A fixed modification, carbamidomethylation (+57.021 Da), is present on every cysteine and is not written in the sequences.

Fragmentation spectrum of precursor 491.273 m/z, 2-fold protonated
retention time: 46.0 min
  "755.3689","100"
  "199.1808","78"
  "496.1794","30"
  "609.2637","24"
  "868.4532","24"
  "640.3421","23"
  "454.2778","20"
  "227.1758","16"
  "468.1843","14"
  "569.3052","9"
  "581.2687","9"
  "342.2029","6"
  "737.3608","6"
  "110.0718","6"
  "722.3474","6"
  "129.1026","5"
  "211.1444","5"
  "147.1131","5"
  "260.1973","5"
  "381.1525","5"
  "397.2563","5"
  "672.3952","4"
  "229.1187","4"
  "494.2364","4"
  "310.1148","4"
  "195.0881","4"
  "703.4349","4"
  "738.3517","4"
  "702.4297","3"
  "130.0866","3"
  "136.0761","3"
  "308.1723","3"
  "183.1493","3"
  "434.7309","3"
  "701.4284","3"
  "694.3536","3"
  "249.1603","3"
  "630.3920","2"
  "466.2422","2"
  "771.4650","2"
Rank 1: LLDADGHIK - very strong
Modified residues: none
Molecular formula: C43H72N12O14
Intensity explained: 74%
Bonds covered: 8 of 8
Protein: Protein kinase C zeta type (PRKCZ, Q05513)
Location: 383-391
Measured neutral mass: 980.531 Da
Order not fixed by the main ion series: none
Labelled peaks: 147.1131 (y1), 260.1973 (y2), 397.2563 (y3), 454.2778 (y4), 569.3052 (y5), 640.3421 (y6), 755.3689 (y7), 868.4532 (y8), 434.7309 (y8²⁺), 227.1758 (b2), 342.2029 (b3), 722.3474 (b7), 129.1026 (y1-H2O), 130.0866 (y1-NH3), 737.3608 (y7-H2O), 199.1808 (a2), 694.3536 (a7), 195.0881 (internal GH), 229.1187 (internal LD), 308.1723 (internal GHI), 310.1148 (internal DGH), 381.1525 (internal ADGH), 110.0718 (H immonium)

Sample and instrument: Source species: Homo sapiens. Which fragmentation method? HCD.